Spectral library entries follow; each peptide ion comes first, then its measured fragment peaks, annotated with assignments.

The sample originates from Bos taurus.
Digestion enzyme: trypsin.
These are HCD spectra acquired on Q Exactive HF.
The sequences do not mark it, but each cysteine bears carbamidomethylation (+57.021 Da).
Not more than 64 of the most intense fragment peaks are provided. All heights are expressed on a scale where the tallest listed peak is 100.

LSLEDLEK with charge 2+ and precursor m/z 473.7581
(833.427, 100) y7 / (602.350, 70) / (201.124, 68) b2 / (303.981, 65) / (746.390, 60) y6 / (161.074, 53) / (451.741, 47) / (173.128, 37) a2
(765.412, 32) / (229.118, 31) / (633.305, 31) y5 / (422.954, 31) / (147.113, 31) y1 / (736.391, 30) / (615.323, 27) / (185.164, 24)
(628.302, 24) / (902.472, 21) / (234.146, 21) / (228.135, 21) / (420.977, 20) / (189.070, 18) / (442.276, 16) / (200.139, 16)
(689.765, 14) / (465.240, 14) prec-NH3²⁺ / (504.262, 14) y4 / (175.118, 14) / (793.890, 13) / (237.133, 12) / (301.129, 12) / (771.854, 12)
(246.181, 12) / (273.133, 12) / (258.145, 12) y2-H2O / (276.160, 11) y2 / (718.403, 11) / (302.195, 11) / (141.562, 10) / (260.198, 10)
(619.306, 10) / (835.448, 10) / (184.564, 9) / (305.183, 9) / (211.145, 9) / (306.336, 9) / (219.148, 9) / (266.517, 8)
(171.114, 8)
Posterior probability: 99%